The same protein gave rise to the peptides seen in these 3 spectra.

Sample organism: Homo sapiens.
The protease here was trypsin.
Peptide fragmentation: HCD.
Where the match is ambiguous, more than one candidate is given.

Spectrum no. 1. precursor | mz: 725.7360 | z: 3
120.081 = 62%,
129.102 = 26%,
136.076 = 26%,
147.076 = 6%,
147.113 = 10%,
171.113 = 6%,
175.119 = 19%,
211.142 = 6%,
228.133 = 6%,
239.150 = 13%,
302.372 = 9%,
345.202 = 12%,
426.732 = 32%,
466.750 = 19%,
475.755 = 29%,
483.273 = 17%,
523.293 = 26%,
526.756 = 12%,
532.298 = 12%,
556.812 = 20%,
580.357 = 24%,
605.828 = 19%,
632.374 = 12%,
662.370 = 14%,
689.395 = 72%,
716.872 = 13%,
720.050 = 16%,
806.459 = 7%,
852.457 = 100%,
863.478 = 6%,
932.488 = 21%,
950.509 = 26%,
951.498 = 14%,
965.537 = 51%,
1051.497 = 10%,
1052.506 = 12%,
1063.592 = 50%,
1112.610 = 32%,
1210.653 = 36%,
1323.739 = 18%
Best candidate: VRPLNPEGSLFLYGTEKVR, 0.99
Marked peaks: b2-NH3++ = 120.08; Y immonium = 136.08; y1+ = 175.12; int PL = 211.14; int LN = 228.13; b2-NH3+ = 239.15; y6++ = 345.20; y7++ = 426.73; b9-H2O++ = 466.75; b9++ = 475.76; y8++ = 483.27; b10-H2O++ = 523.29; b10++ = 532.30; y9++ = 556.81; b5+ = 580.36; b11++ = 605.83; y5+ = 632.37; b12++ = 662.37; y6+ = 689.40; p-NH3+++ = 720.05; b7+ = 806.46; y7+ = 852.46; b8+ = 863.48; b9-H2O+ = 932.49; b9+ = 950.51; b17++ = 951.50; y8+ = 965.54; b10+ = 1063.59; y9+ = 1112.61; b11+ = 1210.65; b12+ = 1323.74

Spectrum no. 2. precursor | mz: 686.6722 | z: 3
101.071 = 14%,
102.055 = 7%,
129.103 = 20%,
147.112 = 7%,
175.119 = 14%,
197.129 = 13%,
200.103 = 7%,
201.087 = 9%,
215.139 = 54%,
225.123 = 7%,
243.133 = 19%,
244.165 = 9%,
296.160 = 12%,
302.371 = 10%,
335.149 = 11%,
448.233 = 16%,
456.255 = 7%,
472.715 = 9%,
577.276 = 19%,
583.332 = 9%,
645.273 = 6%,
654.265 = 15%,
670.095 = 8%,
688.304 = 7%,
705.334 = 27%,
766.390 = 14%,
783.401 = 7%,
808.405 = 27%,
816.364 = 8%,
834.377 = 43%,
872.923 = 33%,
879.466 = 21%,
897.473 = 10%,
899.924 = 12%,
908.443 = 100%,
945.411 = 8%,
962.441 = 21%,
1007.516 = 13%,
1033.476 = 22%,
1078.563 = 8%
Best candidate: ELAEGRAGLQAQEQELC[Carbamidomethyl]R, 0.99
Marked peaks: Q immonium = 101.07; a1+ = 102.06; y1+ = 175.12; int QA = 200.10; int AE = 201.09; a2+ = 215.14; b2-H2O+ = 225.12; b2+ = 243.13; b3-H2O+ = 296.16; y2+ = 335.15; y3+ = 448.23; y7-H2O++ = 472.72; y4+ = 577.28; y5-NH3+ = 688.30; y5+ = 705.33; b8-H2O+ = 766.39; y14++ = 808.41; y6-H2O+ = 816.36; y6+ = 834.38; y15++ = 872.92; b9-H2O+ = 879.47; b9+ = 897.47; y16-NH3++ = 899.92; y16++ = 908.44; y7-NH3+ = 945.41; y7+ = 962.44; y8+ = 1033.48; b11-H2O+ = 1078.56

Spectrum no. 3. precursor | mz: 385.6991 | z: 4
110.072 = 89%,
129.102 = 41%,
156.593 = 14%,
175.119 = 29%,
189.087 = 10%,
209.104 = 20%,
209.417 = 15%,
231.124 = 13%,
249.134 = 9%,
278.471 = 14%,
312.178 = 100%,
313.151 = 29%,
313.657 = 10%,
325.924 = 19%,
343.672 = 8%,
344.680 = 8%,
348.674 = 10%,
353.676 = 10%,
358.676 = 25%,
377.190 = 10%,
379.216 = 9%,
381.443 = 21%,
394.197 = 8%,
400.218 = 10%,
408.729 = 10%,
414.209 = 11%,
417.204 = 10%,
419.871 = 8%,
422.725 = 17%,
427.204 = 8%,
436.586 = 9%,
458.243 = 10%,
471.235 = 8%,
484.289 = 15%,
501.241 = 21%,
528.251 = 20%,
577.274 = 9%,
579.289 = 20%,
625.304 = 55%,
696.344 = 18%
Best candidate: KHQEALHAPTDHR, 0.99
Marked peaks: H immonium = 110.07; y2++ = 156.59; y1+ = 175.12; y5+++ = 209.10; b2-NH3+ = 249.13; y7+++ = 278.47; y2+ = 312.18; y6++ = 348.67; y12++++ = 353.68; b3-NH3+ = 377.19; p-NH3++++ = 381.44; b7-NH3++ = 414.21; y7++ = 417.20; b7++ = 422.73; y3+ = 427.20; b8++ = 458.24; y12+++ = 471.24; y4+ = 528.25; b5-NH3+ = 577.27; y5+ = 625.30; y6+ = 696.34

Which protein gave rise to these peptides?
Serine/threonine-protein kinase MRCK gamma (CDC42BPG, Q6DT37).